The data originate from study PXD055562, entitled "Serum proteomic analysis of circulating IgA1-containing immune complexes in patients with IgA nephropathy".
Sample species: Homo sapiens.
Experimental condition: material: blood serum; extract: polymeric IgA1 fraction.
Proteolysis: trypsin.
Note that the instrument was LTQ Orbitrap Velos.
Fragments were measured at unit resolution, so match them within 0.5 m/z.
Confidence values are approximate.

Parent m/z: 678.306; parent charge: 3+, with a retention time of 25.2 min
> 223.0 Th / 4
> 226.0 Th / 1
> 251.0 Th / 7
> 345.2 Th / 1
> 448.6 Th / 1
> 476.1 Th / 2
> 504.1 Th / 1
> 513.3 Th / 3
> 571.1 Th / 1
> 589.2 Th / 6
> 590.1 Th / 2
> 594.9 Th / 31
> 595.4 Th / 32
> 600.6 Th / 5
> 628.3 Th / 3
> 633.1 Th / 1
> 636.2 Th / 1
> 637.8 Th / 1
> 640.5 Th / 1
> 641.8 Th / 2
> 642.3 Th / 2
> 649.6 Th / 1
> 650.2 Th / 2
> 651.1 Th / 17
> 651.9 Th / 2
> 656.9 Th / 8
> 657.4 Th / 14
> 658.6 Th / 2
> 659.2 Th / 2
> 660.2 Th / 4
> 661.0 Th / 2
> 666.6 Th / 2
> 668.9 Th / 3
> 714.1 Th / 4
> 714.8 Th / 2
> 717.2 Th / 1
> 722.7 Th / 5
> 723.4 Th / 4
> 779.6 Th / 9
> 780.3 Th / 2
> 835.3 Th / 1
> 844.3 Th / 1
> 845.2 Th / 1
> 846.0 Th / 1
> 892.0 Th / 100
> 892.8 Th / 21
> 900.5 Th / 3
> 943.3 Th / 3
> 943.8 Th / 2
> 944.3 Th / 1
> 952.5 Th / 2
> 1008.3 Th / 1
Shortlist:
1. M[Oxidation]CPQLQQYEMHGPEGLR	confident
Chemical formula: C85H133N25O27S3; Calculated mass: 2031.8965 Da; Protein: Alpha-2-macroglobulin (A2M, P01023); Position in protein: 688-704; Protein's organism: Homo sapiens; Order taken from the database: P3-Q4, E9-H11, G12-R17
Annotation:
  628.3 y_6
  513.3 y_9^2
  594.9 y_10^2
  779.6 y_13^2
  892.0 y_15^2
  943.3 y_16^2
  251.0 b_2
  589.2 b_5
  223.0 a_2
  590.1 b_5 M+1